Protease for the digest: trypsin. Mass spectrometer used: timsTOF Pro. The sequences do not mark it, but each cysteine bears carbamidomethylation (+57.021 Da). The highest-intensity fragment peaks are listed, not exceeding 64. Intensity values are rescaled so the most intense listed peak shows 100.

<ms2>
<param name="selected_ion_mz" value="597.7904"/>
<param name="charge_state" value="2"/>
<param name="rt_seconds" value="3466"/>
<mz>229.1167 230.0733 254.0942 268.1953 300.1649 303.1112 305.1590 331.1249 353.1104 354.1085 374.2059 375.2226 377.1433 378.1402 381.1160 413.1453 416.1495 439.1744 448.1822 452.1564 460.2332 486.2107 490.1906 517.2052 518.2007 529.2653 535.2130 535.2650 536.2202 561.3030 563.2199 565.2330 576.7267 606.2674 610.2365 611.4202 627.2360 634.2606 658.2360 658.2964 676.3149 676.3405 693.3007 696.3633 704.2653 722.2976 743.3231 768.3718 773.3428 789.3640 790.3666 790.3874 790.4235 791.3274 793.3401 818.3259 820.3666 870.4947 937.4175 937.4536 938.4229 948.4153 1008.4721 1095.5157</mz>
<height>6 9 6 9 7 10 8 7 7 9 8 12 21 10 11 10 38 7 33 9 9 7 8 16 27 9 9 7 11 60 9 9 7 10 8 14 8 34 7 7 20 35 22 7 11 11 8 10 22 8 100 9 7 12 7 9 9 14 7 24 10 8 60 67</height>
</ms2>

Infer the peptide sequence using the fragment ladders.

For precursor m/z 597.7904 and charge 2+: neutral mass 1193.566 Da.

y ladder as read from the C-terminus, with water plus a proton (19.018) as the base:
y ion 375.2226: +356.2048 = an unresolved gap
y ion 561.3030: +186.0804 = W
y ion 676.3405: +115.0375 = D
y ion 790.3666: +114.0261 = N
y ion 937.4536: +147.0870 = F
y ion 1008.4721: +71.0185 = A
y ion 1095.5157: +87.0436 = S
MH+ - last y ion: 99.06 = V

Combined: VSAFNDW[gap 356.2048]. These steps give only the mass of each gap.

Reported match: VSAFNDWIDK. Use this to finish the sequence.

- IDK: calculated 356.206, observed 356.2048
Its calculated mass is 1193.572 Da, and the precursor gives 1193.566.

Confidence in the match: 0.99
Interpreted peaks: y3 at 375.22; int. FND at 377.14; int. AFND at 448.18; y4 at 561.30; y5 at 676.34; y6-17 at 773.34; y6 at 790.37; b7 at 820.37; y7 at 937.45; y8 at 1008.47; y9 at 1095.52